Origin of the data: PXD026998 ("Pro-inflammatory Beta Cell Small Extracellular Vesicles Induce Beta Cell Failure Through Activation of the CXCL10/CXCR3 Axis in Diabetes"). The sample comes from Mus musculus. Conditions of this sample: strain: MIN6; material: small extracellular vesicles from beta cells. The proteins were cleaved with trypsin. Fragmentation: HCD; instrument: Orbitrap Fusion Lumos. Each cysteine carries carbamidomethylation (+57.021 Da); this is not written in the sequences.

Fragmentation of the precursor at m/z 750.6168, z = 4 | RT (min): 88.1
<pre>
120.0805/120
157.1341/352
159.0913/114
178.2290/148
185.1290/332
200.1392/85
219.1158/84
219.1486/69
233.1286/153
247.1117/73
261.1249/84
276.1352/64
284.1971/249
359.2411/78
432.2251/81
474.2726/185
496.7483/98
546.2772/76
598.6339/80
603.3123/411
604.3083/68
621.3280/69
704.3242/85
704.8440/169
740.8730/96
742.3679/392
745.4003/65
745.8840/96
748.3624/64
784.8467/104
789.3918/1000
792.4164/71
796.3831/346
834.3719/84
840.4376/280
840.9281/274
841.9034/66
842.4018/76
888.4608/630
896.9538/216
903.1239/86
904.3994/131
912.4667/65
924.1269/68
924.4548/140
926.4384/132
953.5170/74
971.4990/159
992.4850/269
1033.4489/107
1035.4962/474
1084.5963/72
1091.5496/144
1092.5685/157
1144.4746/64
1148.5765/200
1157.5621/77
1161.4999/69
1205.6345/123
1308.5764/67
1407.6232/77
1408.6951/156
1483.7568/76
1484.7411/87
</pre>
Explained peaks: 359.2411 y3, 474.2726 y4, 603.3123 y5, 789.3918 y6, 888.4608 y7, 1035.4962 y8, 1148.5765 y9, 1408.6951 y11, 185.1290 b2, 284.1971 b3, 796.3831 b15++, 926.4384 b17++, 971.4990 y8-CH4SO, 157.1341 a2, 219.1158 internal-M[Oxidation]V-CO, 233.1286 internal-PY-CO, 247.1117 internal-M[Oxidation]V, 261.1249 internal-PY, 276.1352 internal-FQ, 546.2772 internal-IM[Oxidation]VW, 120.0805 imm(F), 159.0913 imm(W)
Best candidate: AIVFQEGPGSHPDQQPYIM[Oxidation]VWEDLAR
Probability correct: 90%
Elemental formula: C135H199N35O41S | Monoisotopic mass: 2998.4283 Da | Precursor mass error: +3.2 ppm | Bonds covered: 10 of 25 | Protein: LOC72520 protein (LOC72520, Q811J2) | Species: Mus musculus | Observed mass: 2998.438 Da | Stretches of unproven order: A1-I2, F4-Q15, P16-Y17, L24-R26